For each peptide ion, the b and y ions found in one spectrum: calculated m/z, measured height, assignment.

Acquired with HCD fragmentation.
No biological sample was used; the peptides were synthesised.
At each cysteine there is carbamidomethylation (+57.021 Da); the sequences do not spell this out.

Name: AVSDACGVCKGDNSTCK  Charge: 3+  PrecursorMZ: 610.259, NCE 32
> 147.113 100 "y1"
> 171.113 270 "b2"
> 258.145 30 "b3"
> 307.143 130 "y2"
> 408.191 30 "y3"
> 444.209 20 "b5"
> 495.223 40 "y4"
> 535.224 40 "y9^2"
> 584.758 20 "y10^2"
> 609.266 110 "y5"
> 613.269 100 "y11^2"
> 693.284 150 "y12^2"
> 724.293 40 "y6"
> 728.802 240 "y13^2"
> 760.329 60 "b8"
> 781.315 160 "y7"
> 786.316 120 "y14^2"
> 829.832 999 "y15^2"
> 879.366 30 "y16^2"
> 909.409 50 "y8"
> 1069.440 150 "y9"
> 1168.509 30 "y10"
> 1225.530 80 "y11"

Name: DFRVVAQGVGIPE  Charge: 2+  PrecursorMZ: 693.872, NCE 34
> 148.060 20 "y1"
> 245.113 999 "y2"
> 437.233 30 "b8^2"
> 617.341 20 "b5"
> 688.378 10 "b6"
> 816.436 30 "b7"
> 873.458 50 "b8"
> 972.526 30 "b9"
> 1029.548 180 "b10"
> 1142.632 190 "b11"

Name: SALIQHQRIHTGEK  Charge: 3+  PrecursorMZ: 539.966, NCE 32
> 147.113 110 "y1"
> 159.076 360 "b2"
> 272.160 340 "b3"
> 276.155 20 "y2"
> 333.177 90 "y3"
> 385.245 40 "b4"
> 420.738 40 "y7^2"
> 434.225 150 "y4"
> 467.764 30 "b8^2"
> 484.767 120 "y8^2"
> 553.297 430 "y9^2"
> 571.283 70 "y5"
> 592.836 50 "b10^2"
> 617.326 639 "y10^2"
> 643.360 30 "b11^2"
> 650.362 20 "b6"
> 671.871 20 "b12^2"
> 673.868 999 "y11^2"
> 684.367 30 "y6"
> 730.410 899 "y12^2"
> 736.392 70 "b13^2"
> 765.929 110 "y13^2"
> 840.469 30 "y7"
> 968.527 40 "y8"
> 1105.586 50 "y9"

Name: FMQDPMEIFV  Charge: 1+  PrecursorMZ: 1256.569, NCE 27
> 265.155 30 "y2"
> 279.116 40 "b2"
> 407.175 40 "b3"
> 522.202 200 "b4"
> 619.254 50 "b5"
> 735.375 450 "y6"
> 750.295 120 "b6"
> 850.401 40 "y7"
> 879.338 509 "b7"
> 978.460 30 "y8"
> 992.422 999 "b8"
> 1139.490 270 "b9"

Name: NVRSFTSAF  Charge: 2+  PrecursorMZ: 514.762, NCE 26
> 166.086 999 "y1"
> 214.119 40 "b2"
> 237.123 300 "y2"
> 324.155 40 "y3"
> 353.188 20 "b6^2"
> 370.220 30 "b3"
> 396.704 60 "b7^2"
> 425.203 20 "y4"
> 432.222 60 "b8^2"
> 457.252 10 "b4"
> 604.320 60 "b5"
> 705.368 120 "b6"
> 792.400 280 "b7"
> 815.405 70 "y7"
> 863.437 559 "b8"

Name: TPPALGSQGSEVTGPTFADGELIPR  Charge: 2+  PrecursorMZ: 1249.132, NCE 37
> 175.119 70 "y1"
> 199.108 160 "b2"
> 272.172 350 "y2"
> 296.160 100 "b3"
> 367.198 170 "b4"
> 385.256 70 "y3"
> 480.282 100 "b5"
> 498.340 160 "y4"
> 537.303 30 "b6"
> 684.404 999 "y6"
> 799.431 50 "y7"
> 870.468 80 "y8"
> 1017.536 70 "y9"
> 1025.490 40 "b11"
> 1124.558 40 "b12"
> 1198.608 150 "y24^2"
> 1215.637 150 "y11"
> 1272.658 260 "y12"
> 1373.706 360 "y13"
> 1472.774 180 "y14"
> 1688.849 50 "y16"
> 1745.870 150 "y17"
> 1960.961 90 "y19"

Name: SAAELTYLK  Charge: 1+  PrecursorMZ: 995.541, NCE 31
> 147.113 370 "y1"
> 230.114 240 "b3"
> 260.197 410 "y2"
> 359.156 659 "b4"
> 423.260 999 "y3"
> 472.240 460 "b5"
> 524.308 859 "y4"
> 573.288 509 "b6"
> 637.392 390 "y5"
> 736.351 270 "b7"
> 766.435 190 "y6"
> 837.472 170 "y7"
> 849.435 170 "b8"

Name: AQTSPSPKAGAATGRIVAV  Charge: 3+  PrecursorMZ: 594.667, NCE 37
> 118.086 110 "y1"
> 189.123 120 "y2"
> 200.103 999 "b2"
> 288.192 10 "y3"
> 301.151 170 "b3"
> 388.183 10 "b4"
> 557.341 190 "y12^2"
> 605.867 699 "y13^2"
> 614.398 190 "y6"
> 649.383 160 "y14^2"
> 691.363 20 "b15^2"
> 697.909 340 "y15^2"
> 715.446 290 "y7"
> 741.425 230 "y16^2"
> 786.483 280 "y8"
> 791.949 250 "y17^2"
> 797.439 60 "b17^2"
> 857.520 130 "y9"
> 914.542 669 "y10"
> 985.579 719 "y11"
> 1113.674 120 "y12"
> 1210.727 260 "y13"
> 1297.759 90 "y14"
> 1394.811 30 "y15"

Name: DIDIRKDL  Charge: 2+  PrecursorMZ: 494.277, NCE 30
> 132.102 110 "y1"
> 229.118 240 "b2"
> 247.129 70 "y2"
> 322.708 120 "y5^2"
> 344.145 120 "b3"
> 371.216 50 "b6^2"
> 375.224 30 "y3"
> 380.222 330 "y6^2"
> 428.730 240 "b7^2"
> 436.764 320 "y7^2"
> 531.325 160 "y4"
> 613.330 30 "b5"
> 644.409 290 "y5"
> 741.425 130 "b6"
> 759.436 999 "y6"
> 856.452 30 "b7"

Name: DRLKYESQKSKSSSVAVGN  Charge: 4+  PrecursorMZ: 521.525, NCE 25
> 133.061 180 "y1"
> 190.082 150 "y2"
> 289.151 30 "y3"
> 574.807 10 "b9^2"
> 575.304 160 "b15^3"
> 598.983 999 "b16^3"
> 618.323 140 "b10^2"
> 632.006 500 "b17^3"
> 651.013 310 "b18^3"
> 862.452 10 "b15^2"
> 897.971 40 "b16^2"

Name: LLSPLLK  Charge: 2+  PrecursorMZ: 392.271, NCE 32
> 147.113 220 "y1"
> 227.175 300 "b2"
> 235.670 50 "y4^2"
> 260.197 569 "y2"
> 279.186 10 "y5^2"
> 314.207 40 "b3"
> 373.281 130 "y3"
> 411.260 340 "b4"
> 470.334 559 "y4"
> 524.344 50 "b5"
> 557.366 999 "y5"
> 670.450 360 "y6"

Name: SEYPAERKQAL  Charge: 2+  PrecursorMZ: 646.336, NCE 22
> 217.082 240 "b2"
> 331.198 30 "y3"
> 380.145 180 "b3"
> 456.767 759 "y8^2"
> 538.298 999 "y9^2"
> 545.270 200 "b9^2"
> 580.788 190 "b10^2"
> 602.820 20 "y10^2"
> 615.394 70 "y5"
> 677.278 40 "b6"
> 744.436 30 "y6"
> 912.526 589 "y8"
> 961.474 110 "b8"
> 1075.589 70 "y9"

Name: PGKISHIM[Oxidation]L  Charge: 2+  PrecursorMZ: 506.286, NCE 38
> 132.102 188 "y1"
> 155.081 458 "b2"
> 279.137 999 "y2"
> 283.176 670 "b3"
> 310.679 564 "b6^2"
> 367.221 635 "b7^2"
> 392.221 364 "y3"
> 396.261 388 "b4"
> 429.249 59 "y7^2"
> 440.739 212 "b8^2"
> 457.760 59 "y8^2"
> 483.293 153 "b5"
> 529.280 435 "y4"
> 616.312 599 "y5"
> 620.352 940 "b6"
> 729.396 752 "y6"
> 733.436 329 "b7"
> 857.491 165 "y7"
> 914.513 646 "y8"